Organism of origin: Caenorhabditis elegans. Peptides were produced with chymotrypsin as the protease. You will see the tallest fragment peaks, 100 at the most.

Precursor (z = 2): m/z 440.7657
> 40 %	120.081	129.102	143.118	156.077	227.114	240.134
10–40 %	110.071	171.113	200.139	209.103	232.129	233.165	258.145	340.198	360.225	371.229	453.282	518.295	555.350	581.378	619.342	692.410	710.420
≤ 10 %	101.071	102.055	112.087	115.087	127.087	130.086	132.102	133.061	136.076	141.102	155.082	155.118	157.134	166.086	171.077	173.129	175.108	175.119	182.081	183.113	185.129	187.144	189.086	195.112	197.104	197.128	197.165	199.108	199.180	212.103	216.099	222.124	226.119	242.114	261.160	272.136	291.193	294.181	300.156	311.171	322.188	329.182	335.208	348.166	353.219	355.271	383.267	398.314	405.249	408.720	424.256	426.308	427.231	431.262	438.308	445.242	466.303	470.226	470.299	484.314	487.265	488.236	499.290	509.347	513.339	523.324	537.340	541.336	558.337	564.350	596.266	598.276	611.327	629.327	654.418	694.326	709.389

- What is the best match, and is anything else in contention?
  AVEKIIAH
Certainty: confident, 99%
Lower-ranked matches: none found

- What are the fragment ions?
  156.077  y1+
227.114  y2+
340.198  y3+
453.282  y4+
581.378  y5+
291.193  y5++
710.420  y6+
405.249  y7++
171.113  b2+
300.156  b3+
541.336  b5+
654.418  b6+
209.103  y2-H2O+
322.188  y3-H2O+
564.350  y5-NH3+
692.410  y6-H2O+
523.324  b5-H2O+
143.118  a2+
513.339  a5+
157.134  int(IA-CO)
185.129  int(IA)
240.134  int(EK-H2O)
258.145  int(EK)
353.219  int(EKI-H2O)
355.271  int(KII)
371.229  int(EKI)
426.308  int(KIIA)
470.299  int(VEKI)
484.314  int(EKII)
102.055  imm E
110.071  imm H

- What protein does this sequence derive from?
  Chromo domain-containing protein (cec-5, Q19973), residues 116 to 123.